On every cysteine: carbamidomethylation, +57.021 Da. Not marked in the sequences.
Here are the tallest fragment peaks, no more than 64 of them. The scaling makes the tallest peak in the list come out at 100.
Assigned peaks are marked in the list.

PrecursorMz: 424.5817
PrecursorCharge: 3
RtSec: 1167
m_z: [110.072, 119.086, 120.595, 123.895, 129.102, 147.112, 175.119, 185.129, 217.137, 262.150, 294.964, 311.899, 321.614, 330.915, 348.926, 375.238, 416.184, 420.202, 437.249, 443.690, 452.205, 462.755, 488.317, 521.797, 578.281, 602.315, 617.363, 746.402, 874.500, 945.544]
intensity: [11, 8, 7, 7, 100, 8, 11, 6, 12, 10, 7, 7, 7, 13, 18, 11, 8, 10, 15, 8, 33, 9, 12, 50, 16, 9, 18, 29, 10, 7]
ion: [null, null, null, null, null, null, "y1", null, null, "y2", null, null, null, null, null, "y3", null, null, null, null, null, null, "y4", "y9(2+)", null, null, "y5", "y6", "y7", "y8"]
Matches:
1) KTPAKEEIISR (secure)
Elemental formula: C55H98N16O18
Precursor mass error: -1.0 ppm
Bonds covered: 9 of 10
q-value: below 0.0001
From protein: 3-dehydroquinate dehydratase (aroD, A0ABM5LYJ9)
Residues: 145-155

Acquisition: The sample analysed here came from Bacillus atrophaeus ATCC 9372. Sample details: strain: ATCC 9372; material: spores; extract: SDS-PAGE single band, trypsin digest. Peptides were generated by digestion with trypsin. For these measurements the instrument was Q Exactive HF.